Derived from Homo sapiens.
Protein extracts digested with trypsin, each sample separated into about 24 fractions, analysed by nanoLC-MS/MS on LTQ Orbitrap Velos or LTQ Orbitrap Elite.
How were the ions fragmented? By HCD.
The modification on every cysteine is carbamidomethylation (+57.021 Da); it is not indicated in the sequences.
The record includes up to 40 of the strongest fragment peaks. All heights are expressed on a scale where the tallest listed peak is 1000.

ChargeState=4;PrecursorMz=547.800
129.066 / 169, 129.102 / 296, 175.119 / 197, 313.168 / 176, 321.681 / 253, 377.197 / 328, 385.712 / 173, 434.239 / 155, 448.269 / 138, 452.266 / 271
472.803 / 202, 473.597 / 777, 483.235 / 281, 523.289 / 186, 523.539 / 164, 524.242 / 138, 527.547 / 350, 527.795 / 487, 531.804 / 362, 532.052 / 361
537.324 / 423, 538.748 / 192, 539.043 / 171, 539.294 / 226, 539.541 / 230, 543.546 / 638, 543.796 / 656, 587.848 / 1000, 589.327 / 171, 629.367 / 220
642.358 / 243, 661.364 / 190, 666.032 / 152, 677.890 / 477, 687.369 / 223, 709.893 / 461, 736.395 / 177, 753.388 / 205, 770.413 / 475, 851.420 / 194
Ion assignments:
- 175.119: y1 +R
- 472.803: y8(2+)
- 537.324: y9(2+) +E
- 587.848: y10(2+) +T
- 661.364: y11(2+) +M[Oxidation]
- 709.893: y12(2+) +P
- 473.597: y12(3+)
- 687.369: y17(3+)
- 642.358: b5
- 321.681: b5(2+)
- 770.413: b6 +Q
- 385.712: b6(2+)
- 434.239: b7(2+) +P
- 629.367: y11-CH4SO(2+)
- 677.890: y12-CH4SO(2+)
- 313.168: b5-NH3(2+)
- 753.388: b6-NH3
- 377.197: b6-NH3(2+)
- 531.804: p-CH4SO(4+)
- 543.546: p-NH3(4+)
- 532.052: p-CH4SO(4+) isotope
- 543.796: p-NH3(4+) isotope
Putative peptide: KERLDQPM[Oxidation]TEIVSRVSKR
Confidence: fairly confident, 90%
Modified residues: oxidation on M8
Formula: C91H162N30O30S
Calculated monoisotopic mass: 2187.1794 Da
Bonds covered: 8 of 17
Protein match: Ubiquitin-like modifier-activating enzyme 1 (UBA1, P22314)
Taxon: Homo sapiens
Observed mass: 2187.171 Da
Order not fixed by the main ion series: E2-D5, I11-K17